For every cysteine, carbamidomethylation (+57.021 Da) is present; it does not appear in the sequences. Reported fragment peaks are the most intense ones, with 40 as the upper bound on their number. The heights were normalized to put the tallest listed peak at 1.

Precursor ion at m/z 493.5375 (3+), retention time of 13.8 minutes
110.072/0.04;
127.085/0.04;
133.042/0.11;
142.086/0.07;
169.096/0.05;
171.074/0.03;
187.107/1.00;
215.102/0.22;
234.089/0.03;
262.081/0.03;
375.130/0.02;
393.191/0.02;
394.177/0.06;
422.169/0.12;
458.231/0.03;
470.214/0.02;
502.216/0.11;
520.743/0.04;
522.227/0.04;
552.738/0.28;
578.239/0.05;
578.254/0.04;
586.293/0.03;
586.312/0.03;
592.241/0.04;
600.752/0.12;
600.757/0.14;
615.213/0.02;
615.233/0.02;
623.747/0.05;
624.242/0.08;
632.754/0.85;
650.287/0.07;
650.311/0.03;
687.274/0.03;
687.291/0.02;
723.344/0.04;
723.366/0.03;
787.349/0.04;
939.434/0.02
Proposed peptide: DVCTSEHQEM(ox)AR
Estimated confidence: 99%
Chemical formula: C56H91N19O24S2
Error: -1.3 ppm
Intensity explained: 84%
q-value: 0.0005
Peak assignments: a2 at 187.107, y10^2 at 632.754, y9^2 at 552.738, b2 at 215.102, y10-64^2 at 600.752, y10^3 at 422.169, imm(C(cam)) at 133.042, y8^2 at 502.216, y10-17^2 at 624.242, y5 at 650.287, y6^2 at 394.177, y10-18^2 at 623.747, y9-64^2 at 520.743, y6 at 787.349, y6-64 at 723.344, y4 at 522.227, imm(H) at 110.072, y5-64 at 586.293, int(CT) at 262.081, y4-64 at 458.231, int(CT-28) at 234.089, y8-64 at 939.434, y3 at 393.191, b3 at 375.130, y8-64^2 at 470.214

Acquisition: The sample derives from Vitis vinifera. Apoplastic fluid from vacuum-infiltrated leaves; proteins precipitated with ammonium acetate in methanol, separated by 1D gel into two fractions, in-gel trypsin digestion; nanoLC425 Eksigent coupled to a TripleTOF 6600, search against NCBI Vitis vinifera. Experimental condition: material: leaf apoplastic fluid; extract: apoplastic proteins, methanol/ammonium acetate precipitated, in-gel trypsin digest. Digest: trypsin. Mass spectrometer used: TripleTOF 6600.